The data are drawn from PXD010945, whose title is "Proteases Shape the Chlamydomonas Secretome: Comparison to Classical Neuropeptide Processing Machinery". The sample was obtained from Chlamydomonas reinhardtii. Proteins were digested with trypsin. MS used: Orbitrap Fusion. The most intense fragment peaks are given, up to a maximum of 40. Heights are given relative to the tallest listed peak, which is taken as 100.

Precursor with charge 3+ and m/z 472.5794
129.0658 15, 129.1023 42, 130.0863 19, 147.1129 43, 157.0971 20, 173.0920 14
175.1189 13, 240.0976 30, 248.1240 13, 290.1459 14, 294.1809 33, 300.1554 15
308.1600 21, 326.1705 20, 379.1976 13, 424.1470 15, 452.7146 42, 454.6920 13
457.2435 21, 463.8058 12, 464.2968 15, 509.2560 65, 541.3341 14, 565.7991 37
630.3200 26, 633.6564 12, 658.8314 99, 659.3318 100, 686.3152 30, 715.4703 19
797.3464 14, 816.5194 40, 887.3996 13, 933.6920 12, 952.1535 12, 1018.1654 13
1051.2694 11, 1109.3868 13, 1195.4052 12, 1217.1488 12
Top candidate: VGELIGGSQREDR
Conf.: 99%
Runners-up: none found
Modifications: none
Elemental formula: C57H98N20O22
Monoisotopic mass: 1414.7165 Da
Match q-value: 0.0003
Precursor neutral mass: 1414.716 Da
Order taken from the database: G6-E11
Peak assignments:
* 659.3318 = y12++ iso1
* 658.8314 = y12++
* 509.2560 = y9++
* 452.7146 = y8++
* 129.1023 = a2
* 565.7991 = y10++
* 686.3152 = y5-NH3
* 630.3200 = y11++
* 157.0971 = b2
* 300.1554 = internal GEL
* 290.1459 = y2
* 887.3996 = y8-NH3
* 175.1189 = y1